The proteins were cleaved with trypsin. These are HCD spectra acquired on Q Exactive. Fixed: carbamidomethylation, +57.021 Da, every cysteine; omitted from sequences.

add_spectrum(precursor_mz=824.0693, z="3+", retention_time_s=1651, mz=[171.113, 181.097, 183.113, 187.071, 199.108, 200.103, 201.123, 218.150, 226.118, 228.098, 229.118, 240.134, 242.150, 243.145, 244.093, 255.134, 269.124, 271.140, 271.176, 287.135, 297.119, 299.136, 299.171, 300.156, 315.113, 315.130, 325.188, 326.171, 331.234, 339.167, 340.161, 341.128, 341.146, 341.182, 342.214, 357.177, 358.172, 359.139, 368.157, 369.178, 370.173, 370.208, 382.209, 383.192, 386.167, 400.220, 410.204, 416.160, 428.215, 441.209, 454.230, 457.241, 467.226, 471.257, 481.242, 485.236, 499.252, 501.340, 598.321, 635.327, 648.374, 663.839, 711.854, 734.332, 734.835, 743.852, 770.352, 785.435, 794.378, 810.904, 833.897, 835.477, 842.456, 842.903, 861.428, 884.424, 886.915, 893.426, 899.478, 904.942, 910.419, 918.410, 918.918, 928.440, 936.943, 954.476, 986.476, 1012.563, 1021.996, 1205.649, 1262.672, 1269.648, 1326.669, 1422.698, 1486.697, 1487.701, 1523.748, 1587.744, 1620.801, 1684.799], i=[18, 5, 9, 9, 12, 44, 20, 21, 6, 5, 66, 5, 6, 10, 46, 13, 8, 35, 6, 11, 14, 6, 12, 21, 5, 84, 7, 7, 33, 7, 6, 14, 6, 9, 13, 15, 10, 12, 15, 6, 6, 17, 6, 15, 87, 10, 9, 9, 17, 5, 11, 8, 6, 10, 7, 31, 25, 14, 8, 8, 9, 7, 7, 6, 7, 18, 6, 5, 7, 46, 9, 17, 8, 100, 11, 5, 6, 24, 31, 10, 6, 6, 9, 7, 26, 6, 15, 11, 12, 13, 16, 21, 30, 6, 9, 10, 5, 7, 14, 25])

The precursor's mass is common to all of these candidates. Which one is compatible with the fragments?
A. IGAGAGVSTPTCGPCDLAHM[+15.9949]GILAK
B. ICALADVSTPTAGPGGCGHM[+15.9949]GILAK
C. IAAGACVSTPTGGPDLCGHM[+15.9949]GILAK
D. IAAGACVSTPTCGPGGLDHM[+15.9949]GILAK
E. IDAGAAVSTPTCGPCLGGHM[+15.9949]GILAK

E
Compare the matched b and y ions: 9 for A, 6 for B, 7 for C, 6 for D and 28 for E.

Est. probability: 0.99
What each peak is:
y16^2+	842.903
internal-DAGA	315.130
b2	229.118
y16-CH4SO^2+	810.904
internal-DAG	244.093
internal-AGA	200.103
internal-AGAA	271.140
y3	331.234
y9	899.478
y13	1326.669
y18^2+	936.943
b6	499.252
y16	1684.799
y17^2+	893.426
y2	218.150
y12	1269.648
b3	300.156
a2	201.123
y14^2+	743.852
internal-AV	171.113
y9-CH4SO	835.477
b5	428.215
y13-CH4SO	1262.672
b4	357.177
y19^2+	986.476
y16-CH4SO	1620.801
internal-PTC-H2O	341.128
y5	501.340
y12-CH4SO	1205.649
internal-GAAV	299.171
internal-PTC	359.139
y20^2+	1021.996
internal-TP	199.108
y17-CH4SO^2+	861.428
y10	1012.563
a5	400.220
y18-CH4SO^2+	904.942
y14 iso1	1487.701
a6	471.257
y6	648.374
y14	1486.697
y16-H2O^2+	833.897
b5-H2O	410.204
internal-PTCG	416.160
internal-DA	187.071
y12^2+	635.327
y8	842.456
b7	598.321
y15	1587.744
y13^2+	663.839
y15^2+	794.378
y14-CH4SO^2+	711.854
b4-H2O	339.167
b6-H2O	481.242
y14-CH4SO	1422.698
y19-CH4SO^2+	954.476
internal-AAV	242.150
internal-CGP	315.113
y17-H2O^2+	884.424
internal-TP-H2O	181.097
y15-CH4SO	1523.748
y7	785.435